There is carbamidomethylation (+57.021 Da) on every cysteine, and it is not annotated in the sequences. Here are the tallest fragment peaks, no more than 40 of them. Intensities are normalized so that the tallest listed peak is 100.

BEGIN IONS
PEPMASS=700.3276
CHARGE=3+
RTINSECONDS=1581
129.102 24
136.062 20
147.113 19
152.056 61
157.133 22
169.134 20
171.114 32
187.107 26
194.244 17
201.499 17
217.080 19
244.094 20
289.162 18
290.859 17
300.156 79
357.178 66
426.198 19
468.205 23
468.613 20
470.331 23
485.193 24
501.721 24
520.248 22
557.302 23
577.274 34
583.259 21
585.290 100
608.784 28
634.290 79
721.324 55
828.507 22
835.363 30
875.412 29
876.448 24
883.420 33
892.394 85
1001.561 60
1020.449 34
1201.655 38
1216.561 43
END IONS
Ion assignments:
289.162	y3
520.248	y6
577.274	y7
634.290	y8
721.324	y9
835.363	y10
892.394	y11
1020.449	y12
1216.561	y14
608.784	y14(2+)
300.156	b3
883.420	b10
501.721	y12-18(2+)
157.133	a2
187.107	internal VS
244.094	internal DGA
ID: AIDVSGPDGAPVQGNSGGGSSGGR
ID confidence: 0.90
Explained intensity: 46% | Cleavages seen: 10 of 23 | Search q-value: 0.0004 | Precursor neutral mass: 2097.961 Da | Stretches of unproven order: A1-D3, V4-A10, P11-V12, G19-S21, G22-R24

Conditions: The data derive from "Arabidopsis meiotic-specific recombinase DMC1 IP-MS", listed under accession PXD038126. Material from Arabidopsis thaliana was analysed. Sample details: treatment: anti-FLAG immunoprecipitation. The digest was prepared with trypsin. Fragment spectra were generated by HCD and measured on Orbitrap Fusion Lumos.